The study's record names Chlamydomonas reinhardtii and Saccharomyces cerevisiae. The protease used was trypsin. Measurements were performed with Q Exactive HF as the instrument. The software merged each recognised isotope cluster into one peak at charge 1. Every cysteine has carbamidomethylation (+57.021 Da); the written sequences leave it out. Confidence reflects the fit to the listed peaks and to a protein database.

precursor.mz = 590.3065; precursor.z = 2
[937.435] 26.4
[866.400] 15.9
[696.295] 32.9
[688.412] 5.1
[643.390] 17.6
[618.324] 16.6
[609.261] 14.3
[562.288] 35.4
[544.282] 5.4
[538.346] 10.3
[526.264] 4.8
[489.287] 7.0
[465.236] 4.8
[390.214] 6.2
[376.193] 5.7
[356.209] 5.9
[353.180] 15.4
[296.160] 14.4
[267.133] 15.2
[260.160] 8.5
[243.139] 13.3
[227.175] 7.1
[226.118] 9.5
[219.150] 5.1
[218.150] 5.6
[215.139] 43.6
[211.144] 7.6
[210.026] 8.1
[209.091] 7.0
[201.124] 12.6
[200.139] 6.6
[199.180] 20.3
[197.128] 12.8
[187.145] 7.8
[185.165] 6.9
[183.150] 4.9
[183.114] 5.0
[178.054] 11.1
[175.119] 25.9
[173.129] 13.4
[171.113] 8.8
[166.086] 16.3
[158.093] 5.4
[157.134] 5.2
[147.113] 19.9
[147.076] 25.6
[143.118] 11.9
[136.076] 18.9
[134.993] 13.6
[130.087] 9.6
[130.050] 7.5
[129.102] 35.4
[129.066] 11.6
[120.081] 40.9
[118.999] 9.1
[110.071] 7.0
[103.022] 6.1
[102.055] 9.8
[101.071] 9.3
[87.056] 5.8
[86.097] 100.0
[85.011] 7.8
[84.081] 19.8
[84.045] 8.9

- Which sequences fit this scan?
  NKFVEPPTTF
Posterior probability: 99%
Close rivals: nothing close

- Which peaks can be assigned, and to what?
  84.045 imm(E-H2O), 84.081 imm(K-NH3), 87.056 a1+, 102.055 imm(E), 120.081 imm(F), 166.086 y1+, 226.118 b2-NH3+, 267.133 y2+, 390.214 b3+, 465.236 y4+, 489.287 b4+, 544.282 y5-H2O+, 562.288 y5+, 618.324 b5+

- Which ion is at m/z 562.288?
  For m/z 562.288, the assignment is y5+: the last 5 residues (PPTTF), charge 1+.